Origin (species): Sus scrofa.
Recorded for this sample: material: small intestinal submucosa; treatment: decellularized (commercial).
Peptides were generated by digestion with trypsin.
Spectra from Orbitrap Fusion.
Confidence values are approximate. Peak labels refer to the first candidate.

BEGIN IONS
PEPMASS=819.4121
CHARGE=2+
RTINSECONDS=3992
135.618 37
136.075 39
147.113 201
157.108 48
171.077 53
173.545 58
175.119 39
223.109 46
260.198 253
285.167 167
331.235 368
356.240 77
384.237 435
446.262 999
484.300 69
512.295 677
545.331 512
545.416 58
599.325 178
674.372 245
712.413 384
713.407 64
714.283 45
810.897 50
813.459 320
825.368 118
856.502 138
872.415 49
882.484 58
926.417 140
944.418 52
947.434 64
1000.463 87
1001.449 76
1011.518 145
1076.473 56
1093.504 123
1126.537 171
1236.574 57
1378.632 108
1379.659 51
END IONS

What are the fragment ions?
147.11 [y1], 260.20 [y2], 285.17 [b2], 331.24 [y3], 356.24 [a3], 384.24 [b3], 446.26 [y4], 484.30 [a4], 512.30 [b4], 545.33 [y5], 599.33 [b5], 674.37 [y6], 712.41 [b6], 810.90 [p-NH3++], 813.46 [b7], 825.37 [y7], 926.42 [y8], 947.43 [b8-NH3], 1076.47 [b9-NH3], 1093.50 [b9], 1126.54 [y10], 1236.57 [y11-H2O], 1378.63 [b12]

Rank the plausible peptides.
1. RQVQSLTC[Trioxidation]EVDALK - 90%

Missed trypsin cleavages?
Cleavage did not occur after R1; the total is 1.